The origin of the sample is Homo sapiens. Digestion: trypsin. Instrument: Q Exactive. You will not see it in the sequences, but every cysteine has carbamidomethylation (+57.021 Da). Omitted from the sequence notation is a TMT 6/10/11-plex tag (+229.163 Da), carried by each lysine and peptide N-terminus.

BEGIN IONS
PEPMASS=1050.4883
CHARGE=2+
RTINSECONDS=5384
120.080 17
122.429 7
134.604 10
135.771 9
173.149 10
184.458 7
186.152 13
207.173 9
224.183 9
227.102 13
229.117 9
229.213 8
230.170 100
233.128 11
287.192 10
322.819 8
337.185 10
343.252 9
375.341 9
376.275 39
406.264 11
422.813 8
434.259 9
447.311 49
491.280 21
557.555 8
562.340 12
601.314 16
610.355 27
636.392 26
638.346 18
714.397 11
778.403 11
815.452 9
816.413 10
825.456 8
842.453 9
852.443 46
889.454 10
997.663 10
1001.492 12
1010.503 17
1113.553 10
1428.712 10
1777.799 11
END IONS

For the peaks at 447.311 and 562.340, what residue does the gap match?
gap=115.029; residue=aspartate (D); residue mass=115.027

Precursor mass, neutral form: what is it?
M = (m/z − 1.00728) × 2 = 2098.962 Da.

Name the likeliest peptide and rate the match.
GFGFVDFNS[+79.9663]EEDAK
Match confidence: confident, 99%
Other possibilities: none found

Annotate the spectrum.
[(120.080, "immonium F"), (230.170, "tag ion"), (287.192, "b(1)+"), (376.275, "y(1)+"), (406.264, "a(2)+"), (434.259, "b(2)+"), (447.311, "y(2)+"), (491.280, "b(3)+"), (562.340, "y(3)+"), (610.355, "a(4)+"), (638.346, "b(4)+"), (852.443, "b(6)+"), (1001.492, "parent-H3PO4++"), (1113.553, "b(8)+")]

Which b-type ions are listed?
b1, b2, b3, b4, b6 and b8.